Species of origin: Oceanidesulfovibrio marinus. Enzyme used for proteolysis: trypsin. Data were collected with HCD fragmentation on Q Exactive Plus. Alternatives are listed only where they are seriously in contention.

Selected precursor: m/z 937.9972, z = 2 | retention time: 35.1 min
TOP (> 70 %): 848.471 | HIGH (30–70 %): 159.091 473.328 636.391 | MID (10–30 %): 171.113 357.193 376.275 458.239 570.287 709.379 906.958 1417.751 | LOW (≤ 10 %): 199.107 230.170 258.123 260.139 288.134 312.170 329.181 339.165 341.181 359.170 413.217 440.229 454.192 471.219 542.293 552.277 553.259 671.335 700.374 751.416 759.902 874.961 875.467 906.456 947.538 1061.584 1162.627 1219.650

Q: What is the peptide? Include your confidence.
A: VAWTPTGTNVPDYPK(+229.16)
Estimated probability: 0.99

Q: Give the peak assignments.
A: W immonium 159.091, b2 171.113, TP internal 199.107, intact tag 230.170, AW internal 258.123, WT-CO internal 260.139, WT internal 288.134, b3 357.193, AWT internal 359.170, y1 376.275, b4-H2O 440.229, b4 458.239, PTGTN internal 471.219, y2 473.328, PTGTNV internal 570.287, y3 636.391, y11-H2O++ 700.374, y11++ 709.379, y4 751.416, y12++ 759.902, y5 848.471, y6 947.538, y7 1061.584, y8 1162.627, y9 1219.650, y11 1417.751

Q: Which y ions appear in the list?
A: y1, y2, y3, y4, y5, y6, y7, y8, y9, y11 and y12.

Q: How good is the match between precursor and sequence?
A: By calculation the m/z is 937.9961, which means an error of +1.1 ppm.

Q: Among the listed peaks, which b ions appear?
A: b2, b3 and b4.

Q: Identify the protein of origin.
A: Carbohydrate ABC transporter substrate-binding protein (DQK91_16830, A0A6P1ZCR0), residues 471 to 485; it is shared, with other genes numbering 1.